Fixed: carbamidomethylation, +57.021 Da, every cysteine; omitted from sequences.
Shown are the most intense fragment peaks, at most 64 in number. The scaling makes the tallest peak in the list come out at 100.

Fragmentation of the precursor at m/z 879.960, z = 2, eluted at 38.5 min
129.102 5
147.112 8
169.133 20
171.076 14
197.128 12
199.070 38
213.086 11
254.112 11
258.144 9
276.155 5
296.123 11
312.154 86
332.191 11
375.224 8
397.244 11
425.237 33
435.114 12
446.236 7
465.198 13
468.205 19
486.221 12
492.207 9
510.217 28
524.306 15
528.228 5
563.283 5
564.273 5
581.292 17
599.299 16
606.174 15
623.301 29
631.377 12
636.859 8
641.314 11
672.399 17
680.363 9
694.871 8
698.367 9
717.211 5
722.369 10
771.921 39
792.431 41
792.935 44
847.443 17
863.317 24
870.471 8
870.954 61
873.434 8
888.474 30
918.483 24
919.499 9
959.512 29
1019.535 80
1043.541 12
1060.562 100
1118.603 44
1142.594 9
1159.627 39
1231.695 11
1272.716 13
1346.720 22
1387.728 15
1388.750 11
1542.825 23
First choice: [Acetyl]-SSPVDLVTATDQKVEK
Match confidence: very high
Theoretical neutral mass: 1757.9047 Da
Bond coverage: 11 of 15
Organism: Homo sapiens
Order not fixed by the main ion series: S1-S2, P3-V4, T10-D11, Q12-K13
Marked peaks: 147.112 (y1), 276.155 (y2), 375.224 (y3), 631.377 (y5), 847.443 (y7), 918.483 (y8), 1019.535 (y9), 1118.603 (y10), 1231.695 (y11), 1346.720 (y12), 1542.825 (y14), 771.921 (y14^2+), 528.228 (b5), 641.314 (b6), 129.102 (y1-H2O), 258.144 (y2-H2O), 199.070 (b2-H2O), 296.123 (b3-H2O), 510.217 (b5-H2O), 623.301 (b6-H2O), 722.369 (b7-H2O), 870.954 (parent-H2O^2+), 312.154 (internal PVD), 425.237 (internal PVDL), 524.306 (internal PVDLV)

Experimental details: The sample was obtained from Homo sapiens. The peptides come from proteins digested with trypsin. Precursors were fragmented using HCD.